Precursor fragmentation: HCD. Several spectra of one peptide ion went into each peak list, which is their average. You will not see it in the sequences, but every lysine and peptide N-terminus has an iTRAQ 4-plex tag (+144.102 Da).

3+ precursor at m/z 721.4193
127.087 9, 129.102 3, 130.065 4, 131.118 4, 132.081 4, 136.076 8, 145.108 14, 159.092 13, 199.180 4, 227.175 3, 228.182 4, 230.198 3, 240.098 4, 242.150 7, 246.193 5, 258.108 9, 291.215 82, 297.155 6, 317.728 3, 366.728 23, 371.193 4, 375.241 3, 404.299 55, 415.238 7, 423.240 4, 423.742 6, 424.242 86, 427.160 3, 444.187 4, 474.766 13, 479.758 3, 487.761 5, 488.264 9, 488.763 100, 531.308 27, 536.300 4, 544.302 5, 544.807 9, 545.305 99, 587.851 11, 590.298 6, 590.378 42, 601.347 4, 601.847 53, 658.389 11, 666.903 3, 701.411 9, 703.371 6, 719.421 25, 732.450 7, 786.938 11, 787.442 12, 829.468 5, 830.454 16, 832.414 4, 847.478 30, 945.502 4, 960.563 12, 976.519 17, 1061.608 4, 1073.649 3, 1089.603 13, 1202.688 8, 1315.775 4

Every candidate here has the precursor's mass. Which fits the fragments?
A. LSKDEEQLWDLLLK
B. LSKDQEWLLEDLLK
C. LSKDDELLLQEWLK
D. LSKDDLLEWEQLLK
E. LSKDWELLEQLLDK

LSKDDELLLQEWLK, candidate C.

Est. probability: 99%
Fragment assignments: 145.108 = tag ion | 159.092 = imm(W) | 199.180 = int. LL-28 | 227.175 = int. LL | 230.198 = a1 | 240.098 = int. QE-18 | 242.150 = int. LQ | 258.108 = int. QE | 291.215 = y1 | 366.728 = b4^2+ | 371.193 = int. LQE | 404.299 = y2 | 415.238 = b5-18^2+ | 424.242 = b5^2+ | 444.187 = int. QEW | 479.758 = b6-18^2+ | 488.763 = b6^2+ | 536.300 = b7-18^2+ | 545.305 = b7^2+ | 590.298 = int. SKDD | 590.378 = y3 | 601.847 = b8^2+ | 658.389 = b9^2+ | 701.411 = y4-18 | 719.421 = y4 | 732.450 = b4 | 786.938 = b11^2+ | 787.442 = b11^2+ isotope | 829.468 = b5-18 | 830.454 = b5-17 | 847.478 = b5 | 960.563 = y6 | 976.519 = b6 | 1061.608 = a7 | 1073.649 = y7 | 1089.603 = b7 | 1202.688 = b8 | 1315.775 = b9